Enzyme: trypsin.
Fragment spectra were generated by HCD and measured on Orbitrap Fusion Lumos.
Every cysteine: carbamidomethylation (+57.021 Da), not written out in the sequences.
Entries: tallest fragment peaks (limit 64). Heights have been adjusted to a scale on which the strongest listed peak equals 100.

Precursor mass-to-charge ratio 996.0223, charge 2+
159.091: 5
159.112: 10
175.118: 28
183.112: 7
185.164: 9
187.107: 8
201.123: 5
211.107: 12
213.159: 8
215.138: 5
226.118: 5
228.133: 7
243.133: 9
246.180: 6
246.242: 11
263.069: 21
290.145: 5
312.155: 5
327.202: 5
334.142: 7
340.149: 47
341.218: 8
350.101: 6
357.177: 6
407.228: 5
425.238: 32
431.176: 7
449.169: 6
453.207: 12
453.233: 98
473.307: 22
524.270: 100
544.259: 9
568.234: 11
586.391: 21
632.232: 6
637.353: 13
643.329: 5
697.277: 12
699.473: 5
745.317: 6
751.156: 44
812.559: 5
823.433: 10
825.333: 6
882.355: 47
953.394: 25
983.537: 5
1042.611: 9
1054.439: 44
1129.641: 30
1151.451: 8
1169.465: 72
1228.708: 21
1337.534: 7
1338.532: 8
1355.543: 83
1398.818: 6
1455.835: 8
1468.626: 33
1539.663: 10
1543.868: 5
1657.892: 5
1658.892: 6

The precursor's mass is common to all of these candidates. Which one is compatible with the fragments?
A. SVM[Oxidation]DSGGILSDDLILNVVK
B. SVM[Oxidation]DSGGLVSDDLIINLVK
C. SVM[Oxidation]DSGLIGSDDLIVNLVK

Choice B (SVM[Oxidation]DSGGLVSDDLIINLVK).

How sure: 99%
Identified fragments:
159.11: a2
187.11: b2
246.18: y2
334.14: b3
449.17: b4
473.31: y4
586.39: y5
632.23: b7-H2O
699.47: y6
745.32: b8-H2O
812.56: y7
1042.61: y9
1129.64: y10
1228.71: y11
1398.82: y13
1455.84: y14
1657.89: y16
1658.89: y16 13C